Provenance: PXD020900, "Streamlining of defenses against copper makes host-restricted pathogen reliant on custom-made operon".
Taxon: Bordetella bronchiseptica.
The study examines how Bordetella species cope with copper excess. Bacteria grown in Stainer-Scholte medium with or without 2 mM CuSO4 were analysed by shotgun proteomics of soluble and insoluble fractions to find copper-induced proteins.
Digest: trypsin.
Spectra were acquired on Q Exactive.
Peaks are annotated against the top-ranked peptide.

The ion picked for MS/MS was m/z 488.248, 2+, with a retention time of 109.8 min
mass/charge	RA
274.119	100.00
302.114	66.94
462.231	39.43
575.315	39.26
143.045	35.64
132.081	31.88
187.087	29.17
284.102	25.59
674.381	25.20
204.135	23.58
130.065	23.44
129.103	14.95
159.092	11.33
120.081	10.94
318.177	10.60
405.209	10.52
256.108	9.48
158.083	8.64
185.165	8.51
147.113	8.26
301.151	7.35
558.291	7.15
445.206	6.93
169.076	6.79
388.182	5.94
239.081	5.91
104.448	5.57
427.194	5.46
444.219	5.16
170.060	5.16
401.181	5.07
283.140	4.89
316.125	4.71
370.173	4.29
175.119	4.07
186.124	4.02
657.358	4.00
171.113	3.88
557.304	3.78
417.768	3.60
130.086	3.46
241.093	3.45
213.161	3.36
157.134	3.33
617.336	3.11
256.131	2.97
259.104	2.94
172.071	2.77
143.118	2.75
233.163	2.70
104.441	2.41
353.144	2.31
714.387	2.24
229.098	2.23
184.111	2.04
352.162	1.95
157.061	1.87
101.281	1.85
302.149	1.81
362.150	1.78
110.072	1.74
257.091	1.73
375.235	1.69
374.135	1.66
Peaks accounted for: y1-H2O at 129.103 | y1-NH3 at 130.086 | LG-CO internal at 143.118 | y1 at 147.113 | Imm-W at 159.092 | LG internal at 171.113 | NG internal at 172.071 | VL-CO internal at 185.165 | y2-H2O at 186.124 | y2 at 204.135 | VL internal at 213.161 | GSN-H2O internal at 241.093 | GSN internal at 259.104 | a2 at 274.119 | b2-H2O at 284.102 | y3-NH3 at 301.151 | b2 at 302.114 | GSNG internal at 316.125 | y3 at 318.177 | y4-NH3 at 388.182 | b3 at 401.181 | y4 at 405.209 | y5-H2O at 444.219 | y5-NH3 at 445.206 | y5 at 462.231 | y6-H2O at 557.304 | y6-NH3 at 558.291 | y6 at 575.315 | y7-NH3 at 657.358 | y7 at 674.381
Sequence: DWVLGSNGK (prob. 0.99)
Elemental formula: C43H66N12O14; Calculated mass: 974.4821 Da; Share of listed intensity explained: 66%; Organism: Bordetella bronchiseptica; Observed mass: 974.481 Da